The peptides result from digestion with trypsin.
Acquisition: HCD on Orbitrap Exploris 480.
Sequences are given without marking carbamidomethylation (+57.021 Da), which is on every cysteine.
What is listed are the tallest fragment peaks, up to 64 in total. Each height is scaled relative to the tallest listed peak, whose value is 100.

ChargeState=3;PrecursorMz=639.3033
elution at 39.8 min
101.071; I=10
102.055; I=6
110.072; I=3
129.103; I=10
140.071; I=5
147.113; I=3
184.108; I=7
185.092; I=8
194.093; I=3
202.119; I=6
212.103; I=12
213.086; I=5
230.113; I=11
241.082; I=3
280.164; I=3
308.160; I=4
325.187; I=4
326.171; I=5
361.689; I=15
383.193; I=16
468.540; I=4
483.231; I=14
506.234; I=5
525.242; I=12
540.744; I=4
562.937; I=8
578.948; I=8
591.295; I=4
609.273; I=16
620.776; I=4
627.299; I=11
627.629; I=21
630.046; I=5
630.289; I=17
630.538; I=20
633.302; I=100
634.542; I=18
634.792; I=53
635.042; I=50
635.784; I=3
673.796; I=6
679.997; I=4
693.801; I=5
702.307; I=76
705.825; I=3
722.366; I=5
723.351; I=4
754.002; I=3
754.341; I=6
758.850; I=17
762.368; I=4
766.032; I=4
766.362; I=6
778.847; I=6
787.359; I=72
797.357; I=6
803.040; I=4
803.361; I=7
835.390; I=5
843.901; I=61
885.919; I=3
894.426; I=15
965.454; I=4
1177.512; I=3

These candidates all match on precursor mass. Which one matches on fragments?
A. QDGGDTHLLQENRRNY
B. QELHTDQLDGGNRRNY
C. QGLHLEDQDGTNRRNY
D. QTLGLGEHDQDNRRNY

D, i.e. QTLGLGEHDQDNRRNY. The b and y ion matches total 3 for A, 6 for B, 3 for C and 13 for D.

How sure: very strong
Fragment ions:
| m/z | ion |
|---|---|
| 633.30 | precursor-H2O^3 |
| 702.31 | y11^2 |
| 787.36 | y13^2 |
| 843.90 | y14^2 |
| 758.85 | y12^2 |
| 383.19 | b4-NH3 |
| 609.27 | y9^2 |
| 894.43 | y15^2 |
| 361.69 | y5^2 |
| 483.23 | y7^2 |
| 525.24 | y13^3 |
| 212.10 | b2-H2O |
| 230.11 | b2 |
| 101.07 | a1 |
| 562.94 | y14^3 |
| 202.12 | a2 |
| 673.80 | y10^2 |
| 778.85 | y13-NH3^2 |
| 102.06 | immonium E |
| 326.17 | b3-NH3 |
| 835.39 | y14-NH3^2 |
| 722.37 | y5 |
| 213.09 | b2-NH3 |
| 965.45 | y7 |
| 591.30 | y4-NH3 |
| 540.74 | y8^2 |
| 325.19 | b3-H2O |
| 885.92 | y15-NH3^2 |
| 110.07 | immonium H |
| 1177.51 | b11-NH3 |